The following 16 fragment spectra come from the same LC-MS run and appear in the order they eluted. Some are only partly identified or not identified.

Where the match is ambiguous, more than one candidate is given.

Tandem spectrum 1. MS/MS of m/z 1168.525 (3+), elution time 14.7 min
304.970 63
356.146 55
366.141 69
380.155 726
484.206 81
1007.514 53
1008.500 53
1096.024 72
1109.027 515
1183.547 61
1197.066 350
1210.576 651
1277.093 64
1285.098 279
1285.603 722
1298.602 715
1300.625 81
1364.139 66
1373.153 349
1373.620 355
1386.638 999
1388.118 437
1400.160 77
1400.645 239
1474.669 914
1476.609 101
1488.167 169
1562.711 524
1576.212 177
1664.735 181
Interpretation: unassigned
Precursor neutral mass: 3502.553 Da

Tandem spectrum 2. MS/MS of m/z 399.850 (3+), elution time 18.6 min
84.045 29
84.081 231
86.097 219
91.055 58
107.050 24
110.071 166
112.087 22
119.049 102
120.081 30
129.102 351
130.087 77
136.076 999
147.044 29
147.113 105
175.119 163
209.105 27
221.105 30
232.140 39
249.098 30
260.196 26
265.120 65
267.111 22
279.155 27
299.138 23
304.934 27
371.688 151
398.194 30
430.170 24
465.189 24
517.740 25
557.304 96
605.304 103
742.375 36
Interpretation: YYEHAC(cam)NIK, highly likely
Molecular formula: C53H76N14O16S | Bonds covered: 5 of 8 | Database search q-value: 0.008 | Organism: Dreissena polymorpha | Precursor neutral mass: 1196.528 Da | Order taken from the database: Y2-E3, A5-N7
What each peak is:
147.113	y1+
260.196	y2+
605.304	y5+
742.375	y6+
371.688	y6++
517.740	y8++
129.102	y1-H2O+
130.087	y1-NH3+
299.138	a2+
209.105	internal HA
249.098	internal EH-H2O
267.111	internal EH
430.170	internal YEH
84.045	E-H2O immonium
84.081	K-NH3 immonium
86.097	L/I immonium
110.071	H immonium
136.076	Y immonium

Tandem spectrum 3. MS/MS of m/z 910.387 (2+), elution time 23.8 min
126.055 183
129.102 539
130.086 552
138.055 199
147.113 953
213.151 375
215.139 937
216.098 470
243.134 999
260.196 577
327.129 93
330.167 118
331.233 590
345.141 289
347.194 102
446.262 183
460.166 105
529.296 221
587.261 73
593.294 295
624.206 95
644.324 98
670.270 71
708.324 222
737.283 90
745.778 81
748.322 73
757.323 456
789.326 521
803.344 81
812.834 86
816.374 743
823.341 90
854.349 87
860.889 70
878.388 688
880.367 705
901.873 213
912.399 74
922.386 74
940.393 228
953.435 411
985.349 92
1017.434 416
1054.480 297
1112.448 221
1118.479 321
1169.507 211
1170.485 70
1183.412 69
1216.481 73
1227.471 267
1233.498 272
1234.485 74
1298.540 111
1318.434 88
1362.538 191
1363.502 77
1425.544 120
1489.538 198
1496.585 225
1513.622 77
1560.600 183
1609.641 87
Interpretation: LESQEDTHGDDM(ox)DALK, almost certain
Molecular formula: C72H114N20O33S | Bonds covered: 14 of 15 | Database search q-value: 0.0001 | Organism: Dreissena polymorpha | Precursor neutral mass: 1818.759 Da | Order taken from the database: L1-E2
What each peak is:
147.113	y1+
260.196	y2+
331.233	y3+
446.262	y4+
593.294	y5+
708.324	y6+
823.341	y7+
880.367	y8+
1017.434	y9+
1118.479	y10+
1233.498	y11+
1362.538	y12+
789.326	y14++
243.134	b2+
330.167	b3+
587.261	b5+
803.344	b7+
940.393	b8+
1112.448	b10+
1227.471	b11+
1489.538	b13+
1560.600	b14+
129.102	y1-H2O+
130.086	y1-NH3+
529.296	y5-CH4SO+
644.324	y6-CH4SO+
816.374	y8-CH4SO+
953.435	y9-CH4SO+
1054.480	y10-CH4SO+
1169.507	y11-CH4SO+
1216.481	y11-NH3+
1298.540	y12-CH4SO+
737.283	y13-NH3++
757.323	y14-CH4SO++
922.386	b8-H2O+
1425.544	b13-CH4SO+
1496.585	b14-CH4SO+
215.139	a2+
912.399	a8+
878.388	precursor-CH4SO++
901.873	precursor-NH3++
216.098	internal SQ
327.129	internal ESQ-H2O
345.141	internal ESQ
460.166	internal SQED

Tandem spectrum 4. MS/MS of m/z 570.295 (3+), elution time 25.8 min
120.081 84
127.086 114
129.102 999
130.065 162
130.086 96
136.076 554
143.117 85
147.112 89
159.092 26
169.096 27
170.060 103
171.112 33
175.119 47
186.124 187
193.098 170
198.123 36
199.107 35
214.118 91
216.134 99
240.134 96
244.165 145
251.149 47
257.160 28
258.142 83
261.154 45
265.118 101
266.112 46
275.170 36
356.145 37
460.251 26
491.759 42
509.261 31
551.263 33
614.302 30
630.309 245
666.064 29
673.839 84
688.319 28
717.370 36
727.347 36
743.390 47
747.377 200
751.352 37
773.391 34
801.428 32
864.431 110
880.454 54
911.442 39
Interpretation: SKFSELHHLPEEQK, almost certain
Molecular formula: C76H117N21O24 | Bonds covered: 8 of 13 | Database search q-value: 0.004 | Organism: Dreissena polymorpha | Precursor neutral mass: 1707.863 Da | Order taken from the database: S1-K2, S4-L6, P10-E12
What each peak is:
147.112	y1+
275.170	y2+
630.309	y5+
743.390	y6+
880.454	y7+
509.261	y8++
673.839	y11++
747.377	y12++
216.134	b2+
129.102	y1-H2O+
130.086	y1-NH3+
257.160	y2-H2O+
258.142	y2-NH3+
198.123	b2-H2O+
199.107	b2-NH3+
356.145	internal PEE
120.081	F immonium

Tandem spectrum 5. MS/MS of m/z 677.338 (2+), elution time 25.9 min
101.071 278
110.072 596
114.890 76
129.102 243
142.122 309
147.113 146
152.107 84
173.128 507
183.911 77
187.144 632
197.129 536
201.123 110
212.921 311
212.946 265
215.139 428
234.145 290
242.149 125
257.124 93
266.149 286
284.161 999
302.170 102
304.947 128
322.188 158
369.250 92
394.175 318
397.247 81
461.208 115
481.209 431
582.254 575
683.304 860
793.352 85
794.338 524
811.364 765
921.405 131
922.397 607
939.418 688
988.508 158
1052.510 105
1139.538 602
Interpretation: no confident match
Precursor neutral mass: 1352.661 Da

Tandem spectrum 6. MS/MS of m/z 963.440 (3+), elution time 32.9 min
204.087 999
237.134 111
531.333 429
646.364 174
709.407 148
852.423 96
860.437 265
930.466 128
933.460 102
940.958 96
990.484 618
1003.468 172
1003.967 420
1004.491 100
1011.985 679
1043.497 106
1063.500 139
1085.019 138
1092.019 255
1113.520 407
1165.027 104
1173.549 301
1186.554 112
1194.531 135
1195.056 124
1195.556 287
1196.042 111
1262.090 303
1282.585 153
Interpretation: no reliable match
Precursor neutral mass: 2887.298 Da

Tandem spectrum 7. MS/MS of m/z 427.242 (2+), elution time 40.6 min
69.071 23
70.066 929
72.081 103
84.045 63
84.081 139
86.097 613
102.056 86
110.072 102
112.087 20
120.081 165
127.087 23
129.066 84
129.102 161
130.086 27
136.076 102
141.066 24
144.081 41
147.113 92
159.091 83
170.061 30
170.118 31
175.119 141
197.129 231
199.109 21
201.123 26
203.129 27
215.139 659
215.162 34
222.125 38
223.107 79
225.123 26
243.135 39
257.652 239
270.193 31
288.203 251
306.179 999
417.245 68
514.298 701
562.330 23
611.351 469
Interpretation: EIPPELR, more likely than not
Precursor neutral mass: 852.469 Da
What each peak is:
175.119	y1+
288.203	y2+
417.245	y3+
514.298	y4+
257.652	y4++
611.351	y5+
306.179	y5++
243.135	b2+
270.193	y2-H2O+
225.123	b2-H2O+
102.056	a1+
215.139	a2+
70.066	P immonium
84.045	E-H2O immonium
86.097	L/I immonium
112.087	R-NH3 immonium

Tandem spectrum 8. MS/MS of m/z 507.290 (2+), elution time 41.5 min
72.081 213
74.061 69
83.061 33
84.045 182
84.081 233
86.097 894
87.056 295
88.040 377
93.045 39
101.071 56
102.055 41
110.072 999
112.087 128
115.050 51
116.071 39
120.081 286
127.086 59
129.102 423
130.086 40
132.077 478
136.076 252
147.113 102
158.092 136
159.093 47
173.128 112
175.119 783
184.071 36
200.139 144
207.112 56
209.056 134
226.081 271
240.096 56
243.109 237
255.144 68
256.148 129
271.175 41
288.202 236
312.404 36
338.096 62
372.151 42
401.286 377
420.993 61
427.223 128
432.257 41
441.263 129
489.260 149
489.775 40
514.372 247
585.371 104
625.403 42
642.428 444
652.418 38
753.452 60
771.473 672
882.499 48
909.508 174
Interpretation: NQEQILLR, almost certain
Molecular formula: C43H76N14O14 | Bonds covered: 6 of 7 | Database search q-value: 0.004 | Organism: Dreissena polymorpha | Precursor neutral mass: 1012.565 Da | Order taken from the database: N1-Q2
What each peak is:
175.119	y1+
288.202	y2+
401.286	y3+
514.372	y4+
642.428	y5+
771.473	y6+
243.109	b2+
372.151	b3+
158.092	y1-NH3+
271.175	y2-NH3+
625.403	y5-NH3+
882.499	y7-NH3+
441.263	y7-H2O++
226.081	b2-NH3+
87.056	a1+
84.045	E-H2O immonium
86.097	L/I immonium
101.071	Q immonium
102.055	E immonium
112.087	R-NH3 immonium

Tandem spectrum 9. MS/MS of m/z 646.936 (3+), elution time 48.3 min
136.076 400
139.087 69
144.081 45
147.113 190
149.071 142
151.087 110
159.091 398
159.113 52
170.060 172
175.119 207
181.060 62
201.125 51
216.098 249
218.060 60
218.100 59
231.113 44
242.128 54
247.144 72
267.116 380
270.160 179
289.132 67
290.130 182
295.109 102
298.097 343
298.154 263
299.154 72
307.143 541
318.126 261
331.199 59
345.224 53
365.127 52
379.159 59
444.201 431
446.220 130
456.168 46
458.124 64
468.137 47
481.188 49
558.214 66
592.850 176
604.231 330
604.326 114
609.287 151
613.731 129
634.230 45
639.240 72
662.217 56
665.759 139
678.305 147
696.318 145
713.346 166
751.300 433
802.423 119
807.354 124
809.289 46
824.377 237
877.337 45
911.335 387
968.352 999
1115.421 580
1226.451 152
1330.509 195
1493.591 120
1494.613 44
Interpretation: KWMYSQFGC(cam)FC(cam)HC(cam)K, almost certain
Molecular formula: C86H119N23O21S4 | Bonds covered: 11 of 13 | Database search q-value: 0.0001 | Precursor neutral mass: 1937.786 Da | Order taken from the database: K1-M3
What each peak is:
147.113	y1+
307.143	y2+
444.201	y3+
604.231	y4+
751.300	y5+
911.335	y6+
456.168	y6++
968.352	y7+
1115.421	y8+
558.214	y8++
1330.509	y10+
665.759	y10++
446.220	b3+
609.287	b4+
696.318	b5+
824.377	b6+
289.132	y2-H2O+
1226.451	y9-NH3+
613.731	y9-NH3++
298.154	b2-NH3+
678.305	b5-H2O+
807.354	b6-NH3+
216.098	internal SQ
218.060	internal GC(cam)
267.116	internal MY-CO
290.130	internal WM-CO
295.109	internal MY
298.097	internal C(cam)H
318.126	internal WM
365.127	internal FGC(cam)
379.159	internal YSQ
458.124	internal C(cam)HC(cam)
468.137	internal C(cam)FC(cam)
481.188	internal WMY
136.076	Y immonium
159.091	W immonium

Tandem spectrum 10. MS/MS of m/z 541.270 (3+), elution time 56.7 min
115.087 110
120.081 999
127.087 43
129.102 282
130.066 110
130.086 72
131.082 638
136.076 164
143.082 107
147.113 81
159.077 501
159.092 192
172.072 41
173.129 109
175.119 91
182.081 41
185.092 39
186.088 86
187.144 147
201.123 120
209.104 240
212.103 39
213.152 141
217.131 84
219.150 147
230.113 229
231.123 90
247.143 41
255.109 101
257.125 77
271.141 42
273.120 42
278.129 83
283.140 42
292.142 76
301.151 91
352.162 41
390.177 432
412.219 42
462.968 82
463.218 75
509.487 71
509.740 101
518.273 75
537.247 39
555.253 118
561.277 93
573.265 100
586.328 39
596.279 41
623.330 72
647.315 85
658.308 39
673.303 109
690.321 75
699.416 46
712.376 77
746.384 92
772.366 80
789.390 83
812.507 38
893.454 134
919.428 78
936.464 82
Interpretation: unidentified
Precursor neutral mass: 1620.788 Da

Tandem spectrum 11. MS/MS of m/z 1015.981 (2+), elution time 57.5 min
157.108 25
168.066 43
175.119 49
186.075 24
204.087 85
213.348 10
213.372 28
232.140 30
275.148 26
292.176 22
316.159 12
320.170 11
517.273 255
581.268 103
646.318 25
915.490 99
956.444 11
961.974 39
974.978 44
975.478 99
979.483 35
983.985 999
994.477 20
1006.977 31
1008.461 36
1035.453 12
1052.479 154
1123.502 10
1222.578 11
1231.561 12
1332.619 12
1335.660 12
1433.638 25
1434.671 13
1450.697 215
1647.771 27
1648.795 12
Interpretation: RYPGGSTAFDAVIDGTTM(ox)R, highly likely
Molecular formula: C86H135N25O30S | Bonds covered: 7 of 18 | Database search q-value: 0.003 | Organism: Dreissena polymorpha | Precursor neutral mass: 2029.947 Da | Order taken from the database: R1-Y2, P3-D10, G15-M18
What each peak is:
175.119	y1+
581.268	y5+
979.483	y9+
320.170	b2+
1052.479	b10+
1123.502	b11+
1222.578	b12+
1335.660	b13+
1450.697	b14+
157.108	y1-H2O+
517.273	y5-CH4SO+
915.490	y9-CH4SO+
1035.453	b10-NH3+
292.176	a2+
983.985	precursor-CH4SO++
1006.977	precursor-H2O++

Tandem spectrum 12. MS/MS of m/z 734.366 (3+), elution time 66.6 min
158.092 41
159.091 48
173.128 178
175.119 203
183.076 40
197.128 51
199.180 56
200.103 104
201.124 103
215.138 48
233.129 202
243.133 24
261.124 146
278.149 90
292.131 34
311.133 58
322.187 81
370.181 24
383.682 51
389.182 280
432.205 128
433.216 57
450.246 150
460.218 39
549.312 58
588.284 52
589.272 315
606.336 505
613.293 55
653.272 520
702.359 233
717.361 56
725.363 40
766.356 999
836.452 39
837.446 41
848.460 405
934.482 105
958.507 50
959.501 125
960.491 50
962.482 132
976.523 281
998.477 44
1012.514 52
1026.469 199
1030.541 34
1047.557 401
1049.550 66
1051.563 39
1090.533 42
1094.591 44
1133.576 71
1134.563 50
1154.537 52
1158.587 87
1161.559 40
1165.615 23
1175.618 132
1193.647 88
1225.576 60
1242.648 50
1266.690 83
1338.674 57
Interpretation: RM(ox)AYDLPYQAQLEGVQFR, almost certain
Molecular formula: C98H149N27O29S | Bonds covered: 12 of 17 | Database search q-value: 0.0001 | Organism: Dreissena polymorpha | Precursor neutral mass: 2200.076 Da | Order taken from the database: R1-D5, L12-E13
What each peak is:
175.119	y1+
322.187	y2+
450.246	y3+
549.312	y4+
606.336	y5+
848.460	y7+
976.523	y8+
1047.557	y9+
1175.618	y10+
1338.674	y11+
653.272	b5+
766.356	b6+
383.682	b6++
432.205	b7++
1026.469	b8+
1154.537	b9+
1225.576	b10+
613.293	b10++
158.092	y1-NH3+
433.216	y3-NH3+
717.361	y6-H2O+
958.507	y8-H2O+
959.501	y8-NH3+
1030.541	y9-NH3+
1158.587	y10-NH3+
589.272	b5-CH4SO+
702.359	b6-CH4SO+
1090.533	b9-CH4SO+
998.477	a8+
200.103	internal QA
215.138	internal LE-CO
233.129	internal PY-CO
243.133	internal LE
261.124	internal PY
292.131	internal YQ
389.182	internal PYQ
460.218	internal PYQA

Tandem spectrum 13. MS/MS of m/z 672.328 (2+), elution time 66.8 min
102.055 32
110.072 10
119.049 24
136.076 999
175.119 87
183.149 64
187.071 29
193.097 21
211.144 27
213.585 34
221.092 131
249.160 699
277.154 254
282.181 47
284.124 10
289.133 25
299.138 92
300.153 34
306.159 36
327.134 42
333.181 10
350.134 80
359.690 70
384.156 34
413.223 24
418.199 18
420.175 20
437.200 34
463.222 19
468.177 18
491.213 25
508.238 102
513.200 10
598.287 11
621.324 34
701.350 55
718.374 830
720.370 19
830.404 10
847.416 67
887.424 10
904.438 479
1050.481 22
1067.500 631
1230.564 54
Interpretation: no peptide assigned
Precursor neutral mass: 1342.641 Da

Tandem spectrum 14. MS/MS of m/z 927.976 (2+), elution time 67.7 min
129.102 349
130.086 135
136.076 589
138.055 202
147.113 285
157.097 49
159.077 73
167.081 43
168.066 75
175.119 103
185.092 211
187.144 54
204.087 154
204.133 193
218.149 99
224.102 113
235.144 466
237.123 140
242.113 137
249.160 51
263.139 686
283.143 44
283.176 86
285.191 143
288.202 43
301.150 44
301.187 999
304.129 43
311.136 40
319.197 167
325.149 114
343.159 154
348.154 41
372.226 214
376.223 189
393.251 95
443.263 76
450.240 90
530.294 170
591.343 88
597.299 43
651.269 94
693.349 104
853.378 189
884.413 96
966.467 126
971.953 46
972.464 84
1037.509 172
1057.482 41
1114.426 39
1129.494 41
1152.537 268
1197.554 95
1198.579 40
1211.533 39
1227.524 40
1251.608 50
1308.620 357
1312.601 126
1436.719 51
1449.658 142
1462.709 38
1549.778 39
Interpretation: none found
Precursor neutral mass: 1853.937 Da

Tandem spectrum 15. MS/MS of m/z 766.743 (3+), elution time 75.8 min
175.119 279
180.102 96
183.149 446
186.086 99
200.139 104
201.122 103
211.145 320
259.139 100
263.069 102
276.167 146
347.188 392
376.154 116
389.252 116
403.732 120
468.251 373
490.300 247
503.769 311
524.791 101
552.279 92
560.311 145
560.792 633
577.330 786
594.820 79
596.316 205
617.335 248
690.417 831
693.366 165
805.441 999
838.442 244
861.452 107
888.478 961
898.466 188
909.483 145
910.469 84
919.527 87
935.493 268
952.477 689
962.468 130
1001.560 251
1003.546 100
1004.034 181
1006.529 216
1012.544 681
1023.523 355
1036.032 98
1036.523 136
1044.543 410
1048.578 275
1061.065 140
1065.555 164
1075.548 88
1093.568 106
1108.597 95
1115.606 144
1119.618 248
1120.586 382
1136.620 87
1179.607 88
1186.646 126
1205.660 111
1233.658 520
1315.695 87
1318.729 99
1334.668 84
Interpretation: IPPLRNDIEANIM(ox)DLSTITR, almost certain
Molecular formula: C98H168N28O33S | Bonds covered: 14 of 19 | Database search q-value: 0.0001 | Organism: Dreissena polymorpha | Precursor neutral mass: 2297.207 Da | Order taken from the database: I1-P2, P3-D7
What each peak is:
175.119	y1+
276.167	y2+
389.252	y3+
490.300	y4+
577.330	y5+
690.417	y6+
805.441	y7+
952.477	y8+
1065.555	y9+
1179.607	y10+
1044.543	y18++
211.145	b2+
403.732	b7++
919.527	b8+
1048.578	b9+
524.791	b9++
1119.618	b10+
560.311	b10++
1233.658	b11+
617.335	b11++
861.452	b15++
259.139	y2-NH3+
888.478	y8-CH4SO+
1001.560	y9-CH4SO+
1115.606	y10-CH4SO+
1186.646	y11-CH4SO+
1315.695	y12-CH4SO+
1012.544	y18-CH4SO++
1036.032	y18-NH3++
183.149	a2+
1205.660	a11+
186.086	internal AN
201.122	internal LS
263.069	internal M(ox)D
376.154	internal IM(ox)D
596.316	internal PLRND
693.366	internal PPLRND

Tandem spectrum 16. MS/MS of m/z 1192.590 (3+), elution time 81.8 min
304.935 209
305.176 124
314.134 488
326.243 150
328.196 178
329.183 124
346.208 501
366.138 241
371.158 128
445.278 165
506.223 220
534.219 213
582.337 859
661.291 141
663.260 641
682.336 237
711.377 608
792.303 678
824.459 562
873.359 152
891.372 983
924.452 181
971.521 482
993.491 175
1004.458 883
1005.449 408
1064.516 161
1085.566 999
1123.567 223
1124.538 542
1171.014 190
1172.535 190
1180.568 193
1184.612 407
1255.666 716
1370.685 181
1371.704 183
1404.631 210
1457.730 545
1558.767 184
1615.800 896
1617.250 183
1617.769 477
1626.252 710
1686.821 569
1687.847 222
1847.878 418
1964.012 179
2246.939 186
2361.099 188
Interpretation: VLIPDTGYEEVLNTNAC(cam)AGTSDAVNFLEHVQAK, highly likely
Molecular formula: C155H243N41O54S | Bonds covered: 15 of 32 | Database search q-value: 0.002 | Organism: Dreissena polymorpha | Precursor neutral mass: 3574.748 Da | Order taken from the database: V1-I3, P4-V11, L12-C17, A23-V24, Q31-K33
What each peak is:
346.208	y3+
445.278	y4+
582.337	y5+
711.377	y6+
824.459	y7+
971.521	y8+
1085.566	y9+
1255.666	y11+
1370.685	y12+
1457.730	y13+
1558.767	y14+
1615.800	y15+
1686.821	y16+
1180.568	y22++
326.243	b3+
328.196	y3-H2O+
329.183	y3-NH3+
1617.250	y30-NH3++
314.134	internal PDT
534.219	internal PDTGY
663.260	internal PDTGYE

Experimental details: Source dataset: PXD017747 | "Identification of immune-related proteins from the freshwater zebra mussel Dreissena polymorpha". Taxonomy: Dreissena polymorpha. Hemolymph centrifuged into hemocytes (Tri-reagent extraction) and plasma (acetone precipitation); short SDS-PAGE migration, single band, trypsin digestion; nanoLC C18 90 min gradient, Q Exactive HF data-dependent Top20, spectral counting. Digest: trypsin. Mass spectrometer: Q Exactive HF.